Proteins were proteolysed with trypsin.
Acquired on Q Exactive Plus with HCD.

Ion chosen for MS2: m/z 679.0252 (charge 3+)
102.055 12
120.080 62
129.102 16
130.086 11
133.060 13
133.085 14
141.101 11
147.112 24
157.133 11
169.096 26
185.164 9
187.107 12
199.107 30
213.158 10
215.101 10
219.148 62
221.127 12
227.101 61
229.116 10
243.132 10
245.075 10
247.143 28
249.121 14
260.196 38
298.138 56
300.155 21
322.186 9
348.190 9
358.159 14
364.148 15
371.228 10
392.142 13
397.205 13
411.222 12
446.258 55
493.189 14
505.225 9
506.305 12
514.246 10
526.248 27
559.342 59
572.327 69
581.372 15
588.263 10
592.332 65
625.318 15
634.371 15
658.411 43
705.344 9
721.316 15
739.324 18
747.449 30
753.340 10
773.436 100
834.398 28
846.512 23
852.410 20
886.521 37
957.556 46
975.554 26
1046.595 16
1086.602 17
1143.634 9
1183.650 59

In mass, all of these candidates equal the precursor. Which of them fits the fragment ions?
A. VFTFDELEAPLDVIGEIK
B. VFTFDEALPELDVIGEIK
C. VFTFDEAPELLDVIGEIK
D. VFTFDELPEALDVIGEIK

VFTFDELPEALDVIGEIK, listed as D. Number of matched b and y ions: 13 for A, 10 for B, 10 for C and 15 for D.

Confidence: 0.99
Fragment ions: 102.055 -> Imm-E; 120.080 -> Imm-F; 129.102 -> y1-H2O; 130.086 -> y1-NH3; 147.112 -> y1; 185.164 -> int. VI-CO; 187.107 -> int. DV-CO; 199.107 -> int. PE-CO; 213.158 -> int. VI; 215.101 -> int. DV; 219.148 -> a2; 221.127 -> int. FT-CO; 227.101 -> int. PE; 229.116 -> int. LD; 243.132 -> int. EL; 245.075 -> int. DE; 247.143 -> b2; 249.121 -> int. FT; 260.196 -> y2; 298.138 -> int. PEA; 300.155 -> int. ALD; 348.190 -> b3; 358.159 -> int. DEL; 364.148 -> int. TFD; 371.228 -> y3-H2O; 392.142 -> int. FDE; 411.222 -> int. LPEA; 446.258 -> y4; 493.189 -> int. TFDE; 505.225 -> int. FDEL; 526.248 -> int. PEALD; 559.342 -> y5; 592.332 -> y11 2+; 625.318 -> int. PEALDV; 658.411 -> y6; 721.316 -> b6-H2O; 739.324 -> b6; 773.436 -> y7; 834.398 -> b7-H2O; 852.410 -> b7; 886.521 -> y8; 957.556 -> y9; 1086.602 -> y10; 1183.650 -> y11